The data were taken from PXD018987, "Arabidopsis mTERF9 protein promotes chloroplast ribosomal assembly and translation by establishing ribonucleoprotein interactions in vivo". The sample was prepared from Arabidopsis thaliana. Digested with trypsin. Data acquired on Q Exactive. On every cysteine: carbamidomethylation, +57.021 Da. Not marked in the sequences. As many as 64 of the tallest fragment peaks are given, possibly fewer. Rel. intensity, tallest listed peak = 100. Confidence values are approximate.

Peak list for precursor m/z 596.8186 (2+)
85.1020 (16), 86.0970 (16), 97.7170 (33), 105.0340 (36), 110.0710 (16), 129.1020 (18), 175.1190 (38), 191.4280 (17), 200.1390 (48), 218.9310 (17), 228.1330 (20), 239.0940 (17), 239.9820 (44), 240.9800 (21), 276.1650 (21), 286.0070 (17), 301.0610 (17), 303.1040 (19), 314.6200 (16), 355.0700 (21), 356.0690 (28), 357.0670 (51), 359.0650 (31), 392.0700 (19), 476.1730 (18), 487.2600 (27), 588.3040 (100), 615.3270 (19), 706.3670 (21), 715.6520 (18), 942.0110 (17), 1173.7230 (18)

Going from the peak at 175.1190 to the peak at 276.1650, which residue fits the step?
A residue mass of 101.0477, that of threonine (T), matches the observed gap of 101.0460.

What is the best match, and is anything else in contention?
* NIGHRQPNTR, very high, 99%

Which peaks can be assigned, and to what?
86.0970 [immonium L/I] | 110.0710 [immonium H] | 175.1190 [y1] | 200.1390 [a2] | 228.1330 [b2] | 276.1650 [y2] | 487.2600 [y4] | 588.3040 [precursor-NH3²⁺] | 615.3270 [y5] | 706.3670 [b6]